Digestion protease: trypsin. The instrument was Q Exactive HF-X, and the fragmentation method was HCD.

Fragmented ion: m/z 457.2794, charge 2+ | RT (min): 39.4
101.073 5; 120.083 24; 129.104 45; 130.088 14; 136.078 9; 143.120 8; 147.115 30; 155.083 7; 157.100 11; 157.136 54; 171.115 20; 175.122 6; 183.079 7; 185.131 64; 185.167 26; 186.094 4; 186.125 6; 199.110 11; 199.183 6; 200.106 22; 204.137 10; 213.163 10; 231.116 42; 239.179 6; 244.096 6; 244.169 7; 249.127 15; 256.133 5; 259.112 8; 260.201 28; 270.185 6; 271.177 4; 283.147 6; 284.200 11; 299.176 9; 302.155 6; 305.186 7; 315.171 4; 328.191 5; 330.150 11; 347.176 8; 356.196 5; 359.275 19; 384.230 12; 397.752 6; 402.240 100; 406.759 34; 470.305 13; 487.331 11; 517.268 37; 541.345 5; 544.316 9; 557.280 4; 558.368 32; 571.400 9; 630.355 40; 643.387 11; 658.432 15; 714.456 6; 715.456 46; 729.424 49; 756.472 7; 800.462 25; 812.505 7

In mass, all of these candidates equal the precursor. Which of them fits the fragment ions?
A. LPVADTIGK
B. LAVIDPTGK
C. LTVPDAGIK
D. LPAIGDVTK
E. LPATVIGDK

Answer B: LAVIDPTGK. Matched b and y ions stand at 3 for A, 10 for B, 3 for C, 2 for D and 2 for E.

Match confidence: firm, 99%
Peak identities: y1-H2O+ at 129.104; y1-NH3+ at 130.088; internal AV-CO at 143.120; y1+ at 147.115; a2+ at 157.136; internal AV at 171.115; b2+ at 185.131; internal VI-CO at 185.167; y2-H2O+ at 186.125; internal PT at 199.110; y2+ at 204.137; internal VI at 213.163; internal PTG at 256.133; b3+ at 284.200; y3+ at 305.186; internal VID at 328.191; y4-H2O+ at 384.230; y4+ at 402.240; y5+ at 517.268; y6+ at 630.355; y7+ at 729.424; y8+ at 800.462